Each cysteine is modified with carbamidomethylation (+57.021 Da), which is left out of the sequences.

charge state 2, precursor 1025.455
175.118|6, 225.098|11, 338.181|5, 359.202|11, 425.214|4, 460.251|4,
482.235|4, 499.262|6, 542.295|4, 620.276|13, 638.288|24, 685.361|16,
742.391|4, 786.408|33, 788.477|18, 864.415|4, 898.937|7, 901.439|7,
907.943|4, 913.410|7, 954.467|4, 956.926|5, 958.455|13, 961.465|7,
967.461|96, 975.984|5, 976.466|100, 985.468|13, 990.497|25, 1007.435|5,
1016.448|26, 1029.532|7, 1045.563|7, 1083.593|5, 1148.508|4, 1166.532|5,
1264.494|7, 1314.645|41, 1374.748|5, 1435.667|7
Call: HSLSGSS[Phospho]PGMKDTPQTPSR, probability 0.90; HSLSGS[Phospho]SPGMKDTPQTPSR, probability 0.10
Elemental formula: C80H133N26O33PS; Calculated mass: 2048.8987 Da; Residues the ladder does not order: S6-S7, P8-M10, P14-Q15, P17-S18
Peak annotations (best match): {"976.47": "prec-H3PO4 2+", "1314.65": "y12", "786.41": "y7", "1016.45": "prec-H2O 2+", "638.29": "b7-H3PO4", "685.36": "y6", "225.10": "b2", "359.20": "y3", "901.44": "y8", "1029.53": "y9", "1264.49": "b12", "913.41": "y17 2+", "175.12": "y1", "956.93": "y18 2+", "1166.53": "b12-H3PO4", "338.18": "b3", "425.21": "b4", "482.24": "b5", "907.94": "y18-H3PO4 2+", "864.42": "y17-H3PO4 2+", "460.25": "y4"}

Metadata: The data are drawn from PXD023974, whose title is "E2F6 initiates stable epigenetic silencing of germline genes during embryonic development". The sample analysed here came from Mus musculus. Anti-HA microbead immunoprecipitation from 1 mg nuclear extract, SDS elution, methanol/ammonium acetate precipitation, trypsin digestion; nanoLC-MS/MS on EASY-nLC 1000 with Q Exactive Plus, 160 min gradient; Mascot/Proline identification, spectral count quantification. The data come from Q Exactive Plus.